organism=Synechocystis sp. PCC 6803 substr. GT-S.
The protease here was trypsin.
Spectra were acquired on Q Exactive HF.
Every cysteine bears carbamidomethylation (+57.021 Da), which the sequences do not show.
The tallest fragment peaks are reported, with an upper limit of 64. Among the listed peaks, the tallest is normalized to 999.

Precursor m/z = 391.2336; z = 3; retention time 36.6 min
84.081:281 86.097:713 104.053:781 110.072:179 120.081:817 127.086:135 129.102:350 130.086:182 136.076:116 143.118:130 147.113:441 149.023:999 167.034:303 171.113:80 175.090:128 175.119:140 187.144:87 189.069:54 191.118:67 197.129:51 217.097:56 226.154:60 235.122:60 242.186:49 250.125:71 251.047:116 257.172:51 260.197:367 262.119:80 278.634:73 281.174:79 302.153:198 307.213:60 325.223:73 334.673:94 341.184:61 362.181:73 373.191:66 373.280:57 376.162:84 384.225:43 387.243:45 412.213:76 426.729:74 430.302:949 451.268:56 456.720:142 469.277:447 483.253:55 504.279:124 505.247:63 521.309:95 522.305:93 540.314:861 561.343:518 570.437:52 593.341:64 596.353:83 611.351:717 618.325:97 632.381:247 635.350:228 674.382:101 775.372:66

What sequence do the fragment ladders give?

For precursor m/z 391.2336 and charge 3+: neutral mass 1170.679 Da.

Here is the y series, read from the C-terminus and starting from water plus a proton (19.018):
y1 147.113: +128.095 = K
y2 260.197: +113.084 = L/I
y3 373.280: +113.083 = L/I
y4 430.302: +57.022 = G
y5 561.343: +131.041 = M
y6 632.381: +71.038 = A
Last y -> MH+ (whole peptide): 539.31 = residues not identified by this step

b fragments, read from the N-terminus, starting with one proton (1.007):
b2 226.154: +225.147 = possibly K + P (order not shown)
b3 325.223: +99.069 = V
b5 469.277: +144.054 = possibly G + S (order not shown)
b6 540.314: +71.037 = A
b7 611.351: +71.037 = A

So far the sequence reads <gap 225.147>V<gap 144.054>AAMGLLK, with masses in place of the unread parts. L stands for leucine or isoleucine, which have the same mass.

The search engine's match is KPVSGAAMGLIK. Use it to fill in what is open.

KP weighs 225.148, for the gap of 225.147.
SG weighs 144.053, for the gap of 144.054.
Its calculated mass is 1170.679 Da, and the precursor gives 1170.679.

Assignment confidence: 99%
Assignments: 430.302 [y4], 540.314 [b6], 104.053 [M immonium], 611.351 [b7], 86.097 [L/I immonium], 561.343 [y5], 469.277 [b5], 147.113 [y1], 260.197 [y2], 129.102 [y1-H2O], 84.081 [K-NH3 immonium], 632.381 [y6], 302.153 [int(MGL)], 130.086 [y1-NH3], 143.118 [int(GL-CO)], 522.305 [y11 2+], 187.144 [y3 2+], 171.113 [int(GL)], 281.174 [y5 2+], 325.223 [b3], 373.191 [int(AMGL)], 593.341 [b7-H2O], 341.184 [int(PVSG)], 226.154 [b2], 307.213 [b3-H2O], 373.280 [y3], 451.268 [b5-H2O], 483.253 [int(PVSGAA)], 189.069 [int(MG)], 197.129 [int(PV)], 242.186 [y2-H2O]